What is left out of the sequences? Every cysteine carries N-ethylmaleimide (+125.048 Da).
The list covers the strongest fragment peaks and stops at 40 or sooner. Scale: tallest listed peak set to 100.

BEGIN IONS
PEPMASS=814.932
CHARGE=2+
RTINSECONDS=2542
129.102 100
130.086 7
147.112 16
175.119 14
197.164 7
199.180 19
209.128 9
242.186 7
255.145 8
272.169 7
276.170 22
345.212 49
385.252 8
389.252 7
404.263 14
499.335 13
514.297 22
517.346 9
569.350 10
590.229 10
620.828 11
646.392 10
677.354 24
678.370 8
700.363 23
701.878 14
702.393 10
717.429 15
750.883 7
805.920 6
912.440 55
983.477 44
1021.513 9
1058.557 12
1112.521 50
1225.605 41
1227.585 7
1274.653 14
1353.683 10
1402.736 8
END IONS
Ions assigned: y8+ = 912.440, y10+ = 1112.521, y9+ = 983.477, y11+ = 1225.605, y12++ = 677.354, y6+ = 700.363, y4+ = 514.297, b2+ = 276.170, b6+ = 717.429, b3+ = 404.263, y1+ = 175.119, b4-H2O+ = 499.335, b5+ = 646.392, y12+ = 1353.683, b4+ = 517.346, y3+ = 385.252, y2-NH3+ = 255.145, y13++ = 750.883, y2+ = 272.169, b11-NH3+ = 1227.585, int. KL = 242.186, int. FKL = 389.252, prec-H2O++ = 805.920
Proposed sequence: KFKLEAPDADELPR
ID confidence: almost certain, 99%
Other possibilities: none
Mods: none
Molecular formula: C73H117N19O23
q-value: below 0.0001
From protein: Aconitate hydratase, mitochondrial (Aco2, Q9ER34)
Order not fixed by the main ion series: P7-D8, A9-D10

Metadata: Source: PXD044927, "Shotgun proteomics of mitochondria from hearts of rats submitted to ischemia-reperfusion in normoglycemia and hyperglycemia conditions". The sample was taken from Rattus norvegicus. Recorded for this sample: material: cardiac mitochondria; treatment: ex vivo ischemia-reperfusion; medium: hyperglycemic Krebs-Henseleit buffer. Protein digestion was performed with trypsin. Instrument = Q Exactive HF.